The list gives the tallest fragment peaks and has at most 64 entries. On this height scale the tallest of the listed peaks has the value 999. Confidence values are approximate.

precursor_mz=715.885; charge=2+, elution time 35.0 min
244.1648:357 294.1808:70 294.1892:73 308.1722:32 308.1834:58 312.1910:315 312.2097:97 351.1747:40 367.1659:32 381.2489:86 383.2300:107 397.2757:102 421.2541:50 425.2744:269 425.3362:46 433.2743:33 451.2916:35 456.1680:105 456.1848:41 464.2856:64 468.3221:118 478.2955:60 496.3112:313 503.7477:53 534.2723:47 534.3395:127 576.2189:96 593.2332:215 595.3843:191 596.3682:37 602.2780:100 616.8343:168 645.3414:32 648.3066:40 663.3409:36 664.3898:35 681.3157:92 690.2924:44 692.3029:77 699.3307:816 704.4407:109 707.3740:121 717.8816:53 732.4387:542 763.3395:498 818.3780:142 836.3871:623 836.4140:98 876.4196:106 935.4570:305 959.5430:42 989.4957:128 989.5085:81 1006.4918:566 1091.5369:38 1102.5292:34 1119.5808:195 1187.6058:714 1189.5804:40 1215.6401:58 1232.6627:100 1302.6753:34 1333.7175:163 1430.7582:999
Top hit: PTLIAVHPENDPK [0.99]
Modified residues: none | Chemical formula: C64H103N17O20 | Theoretical neutral mass: 1429.7565 Da | Cleavages seen: 9 of 12 | Protein's organism: Escherichia coli | Order taken from the database: E9-D11, P12-K13
Matched peaks:
244.1648,y2
294.1808,b3-H2O
308.1722,int AVH
312.1910,b3
421.2541,int IAVH
425.2744,b4
478.2955,b5-H2O
496.3112,b5
503.7477,y9^2
595.3843,b6
602.2780,y5
616.8343,y11^2
681.3157,y6-H2O
699.3307,y6
704.4407,a7
707.3740,precursor-NH3^2
732.4387,b7
818.3780,y7-H2O
836.3871,y7
935.4570,y8
1006.4918,y9
1119.5808,y10
1187.6058,b11
1215.6401,y11-NH3
1232.6627,y11
1333.7175,y12
1430.7582,precursor

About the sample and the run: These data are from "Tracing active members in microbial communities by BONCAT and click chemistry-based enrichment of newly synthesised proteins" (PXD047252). The study covers Saccharomyces cerevisiae and Escherichia coli str. K-12 substr. W3110. The sample: extract: newly synthesised protein eluate (amino acid-blocked streptavidin beads). Proteins were digested with trypsin. For these measurements the instrument was Bruker Daltonics timsTOF series.